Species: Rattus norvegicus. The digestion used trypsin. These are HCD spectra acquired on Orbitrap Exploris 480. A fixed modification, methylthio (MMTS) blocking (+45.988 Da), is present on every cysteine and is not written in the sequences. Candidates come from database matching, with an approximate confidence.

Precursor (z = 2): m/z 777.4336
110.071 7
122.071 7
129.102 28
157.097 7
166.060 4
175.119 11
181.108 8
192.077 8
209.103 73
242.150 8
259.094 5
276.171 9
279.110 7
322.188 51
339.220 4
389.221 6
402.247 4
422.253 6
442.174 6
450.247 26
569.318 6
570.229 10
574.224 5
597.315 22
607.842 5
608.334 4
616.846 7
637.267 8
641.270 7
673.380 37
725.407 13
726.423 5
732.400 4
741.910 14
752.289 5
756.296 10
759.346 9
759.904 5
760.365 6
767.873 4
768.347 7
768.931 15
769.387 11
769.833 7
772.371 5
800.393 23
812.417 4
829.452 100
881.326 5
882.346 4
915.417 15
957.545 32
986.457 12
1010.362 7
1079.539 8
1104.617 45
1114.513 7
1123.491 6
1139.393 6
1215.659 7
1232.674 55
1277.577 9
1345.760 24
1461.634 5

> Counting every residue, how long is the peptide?
13 residues long.

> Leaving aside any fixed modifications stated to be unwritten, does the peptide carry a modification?
The answer is no.

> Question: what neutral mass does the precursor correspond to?
1552.853 Da, the result of (m/z minus 1.00728) times 2.

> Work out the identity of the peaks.
175.12 is y(1) +R; 732.40 is y(6); 829.45 is y(7) +P; 957.55 is y(8) +K; 1104.62 is y(9) +F; 1232.67 is y(10) +Q; 616.85 is y(10)^2+; 1345.76 is y(11) +I; 673.38 is y(11)^2+; 741.91 is y(12)^2+ +H; 209.10 is b(2) +AH; 322.19 is b(3) +I; 450.25 is b(4) +Q; 597.32 is b(5) +F; 725.41 is b(6) +K; 1215.66 is y(10)-17; 607.84 is y(10)-18^2+; 608.33 is y(10)-17^2+; 181.11 is a(2); 422.25 is a(4); 569.32 is a(5); 242.15 is int IQ; 276.17 is int FK; 389.22 is int IQF; 110.07 is immonium H

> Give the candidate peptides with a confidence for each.
AHIQFKPTLSQQR (99%)

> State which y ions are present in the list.
y1, y6, y7, y8, y9, y10, y11 and y12.

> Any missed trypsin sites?
No missed cleavages.